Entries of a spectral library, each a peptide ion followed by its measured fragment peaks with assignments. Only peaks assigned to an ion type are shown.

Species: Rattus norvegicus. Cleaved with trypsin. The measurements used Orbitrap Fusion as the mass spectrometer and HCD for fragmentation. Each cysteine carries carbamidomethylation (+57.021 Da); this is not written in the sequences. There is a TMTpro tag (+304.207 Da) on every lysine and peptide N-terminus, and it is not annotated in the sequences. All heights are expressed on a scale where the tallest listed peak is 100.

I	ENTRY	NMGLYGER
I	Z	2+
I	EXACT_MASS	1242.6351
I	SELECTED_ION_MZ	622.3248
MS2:
136.076 36 imm Y / 158.092 23 y1-NH3 / 175.119 100 y1 /
187.071 8 int(GE) / 304.162 7 y2 / 305.215 13 tag ion /
344.156 22 y3-NH3 / 350.135 7 int(YGE) / 361.183 15 y3 /
419.257 25 b1 / 507.220 23 y4-NH3 / 524.246 14 y4 /
550.298 8 b2 / 607.319 43 b3 / 692.409 15 a4 /
694.352 13 y6 / 720.403 43 b4 / 825.392 11 y7 /
883.467 8 b5 / 940.488 8 b6
P(correct): 99%

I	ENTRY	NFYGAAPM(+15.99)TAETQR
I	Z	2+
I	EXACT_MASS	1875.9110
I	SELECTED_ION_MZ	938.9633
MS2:
175.119 14 y1 / 286.151 4 y2-NH3 / 303.177 5 y2 /
305.214 7 tag ion / 387.199 5 y3-NH3 / 391.262 9 a1 /
404.225 14 y3 / 419.257 29 b1 / 533.268 4 y4 /
538.331 20 a2 / 566.326 20 b2 / 604.305 17 y5 /
688.326 4 y6-NH3 / 701.394 17 a3 / 705.353 6 y6 /
729.389 11 b3 / 786.410 11 b4 / 829.452 6 a5 /
857.448 23 b5 / 885.443 24 y8-CH4SO / 906.963 100 parent-CH4SO^2+ /
928.485 31 b6 / 956.479 9 y9-CH4SO / 1027.514 4 y10-CH4SO /
1084.538 20 y11-CH4SO / 1247.602 10 y12-CH4SO / 1394.669 10 y13-CH4SO
P(correct): 99%

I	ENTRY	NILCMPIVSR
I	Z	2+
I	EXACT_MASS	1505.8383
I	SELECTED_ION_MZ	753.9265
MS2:
175.119 100 y1 / 245.124 22 y2-NH3 / 262.151 27 y2 /
305.215 84 tag ion / 344.193 22 y3-NH3 / 419.258 90 b1 /
504.346 30 a2 / 532.341 60 b2 / 554.330 26 y5-NH3 /
571.356 52 y5 / 645.426 62 b3 / 702.396 30 y6 /
805.456 74 b4 / 862.427 33 y7 / 936.497 56 b5 /
975.511 59 y8 / 1088.595 35 y9
P(correct): 99%

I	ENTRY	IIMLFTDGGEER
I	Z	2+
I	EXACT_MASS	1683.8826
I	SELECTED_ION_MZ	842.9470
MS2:
120.081 4 imm F / 158.092 5 y1-NH3 / 175.119 28 y1 /
217.137 3 int(IM-CO) / 244.093 2 int(GGE) / 245.132 4 int(IM) /
287.135 5 y2-NH3 / 304.162 31 y2 / 305.214 18 tag ion /
358.216 3 int(IML) / 390.304 24 a1 / 418.299 44 b1 /
490.226 2 y4 / 503.388 2 a2 / 530.221 5 y5-NH3 /
531.383 22 b2 / 547.247 100 y5 / 645.248 2 y6-NH3 /
662.274 4 y6 / 662.423 18 b3 / 763.322 3 y7 /
775.507 13 b4 / 910.391 7 y8 / 922.576 4 b5 /
1023.474 6 y9 / 1138.650 4 b7 / 1154.515 9 y10 /
1267.599 16 y11
P(correct): 99%